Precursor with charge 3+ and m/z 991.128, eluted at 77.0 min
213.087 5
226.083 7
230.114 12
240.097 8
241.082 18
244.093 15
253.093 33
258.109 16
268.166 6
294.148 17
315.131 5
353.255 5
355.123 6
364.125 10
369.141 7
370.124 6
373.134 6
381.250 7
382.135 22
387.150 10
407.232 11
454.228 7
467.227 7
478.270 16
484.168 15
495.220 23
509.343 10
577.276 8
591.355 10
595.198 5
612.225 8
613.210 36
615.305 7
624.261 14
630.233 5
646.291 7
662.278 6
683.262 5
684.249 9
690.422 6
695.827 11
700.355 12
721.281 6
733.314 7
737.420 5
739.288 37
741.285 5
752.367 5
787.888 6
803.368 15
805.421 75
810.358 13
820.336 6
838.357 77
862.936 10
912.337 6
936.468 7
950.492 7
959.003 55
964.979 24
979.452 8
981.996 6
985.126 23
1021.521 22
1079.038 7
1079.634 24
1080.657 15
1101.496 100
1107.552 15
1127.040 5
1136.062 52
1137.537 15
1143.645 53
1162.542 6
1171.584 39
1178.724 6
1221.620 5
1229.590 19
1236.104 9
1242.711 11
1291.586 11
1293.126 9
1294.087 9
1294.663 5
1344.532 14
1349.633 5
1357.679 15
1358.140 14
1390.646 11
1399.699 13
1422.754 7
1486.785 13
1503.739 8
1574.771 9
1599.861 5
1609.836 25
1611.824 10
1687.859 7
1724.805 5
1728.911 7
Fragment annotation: 577.276 (y4) | 803.368 (y6 +PE) | 1101.496 (y9 +PSN) | 1229.590 (y10 +K) | 615.305 (y10 2+) | 1399.699 (y12 +GL) | 700.355 (y12 2+) | 1609.836 (y14 +PL) | 805.421 (y14 2+) | 862.936 (y15 2+ +D) | 936.468 (y16 2+ +F) | 964.979 (y17 2+ +G) | 1021.521 (y18 2+ +L) | 1079.038 (y19 2+ +D) | 1107.552 (y20 2+ +G) | 1136.062 (y21 2+ +G) | 1171.584 (y22 2+ +A) | 1236.104 (y23 2+ +E) | 1293.126 (y24 2+ +N) | 258.109 (b2 +QE) | 387.150 (b3 +E) | 630.233 (b5 +NE) | 1127.040 (y21-H2O 2+) | 240.097 (b2-H2O) | 241.082 (b2-NH3) | 369.141 (b3-H2O) | 370.124 (b3-NH3) | 484.168 (b4-NH3) | 612.225 (b5-H2O) | 613.210 (b5-NH3) | 683.262 (b6-H2O) | 684.249 (b6-NH3) | 912.337 (b9-H2O) | 1344.532 (b13-H2O) | 230.114 (a2) | 985.126 (precursor-H2O 3+) | 213.087 (DP internal) | 226.083 (EN-H2O internal) | 244.093 (EN internal) | 268.166 (PLG internal) | 315.131 (NEA internal) | 355.123 (EEN-H2O internal) | 373.134 (EEN internal) | 381.250 (PLGL internal) | 509.343 (PLGLK internal)
Assignment: QEENEAGGDLGFDPLGLKPSNPESWER, secure
Modified residues: none
Taxon: Ectocarpus siliculosus
Another precursor seems to contribute: HDEIEDVPNLEVLALM(ox)K [z=2] - 253.093 (b2) | 294.148 (y2) | 382.135 (b3) | 407.232 (y3) | 478.270 (y4) | 495.220 (b4) | 591.355 (y5) | 624.261 (b5) | 690.422 (y6) | 739.288 (b6) | 838.357 (b7) | 1143.645 (y10) | 1162.542 (b10) | 1242.711 (y11) | 1291.586 (b11) | 1390.646 (b12) | 1486.785 (y13) | 1503.739 (b13) | 1574.771 (b14) | 1599.861 (y14) | 1687.859 (b15) | 1728.911 (y15)

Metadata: This sample is of Ectocarpus siliculosus origin. Sample details: strain: Ec32; material: histones from isolated nuclei; extract: acid-extracted histones, SDS-PAGE gel band, protease digest. The proteins had been digested by trypsin. Tandem mass spectra were obtained on Q Exactive HF-X by means of HCD fragmentation.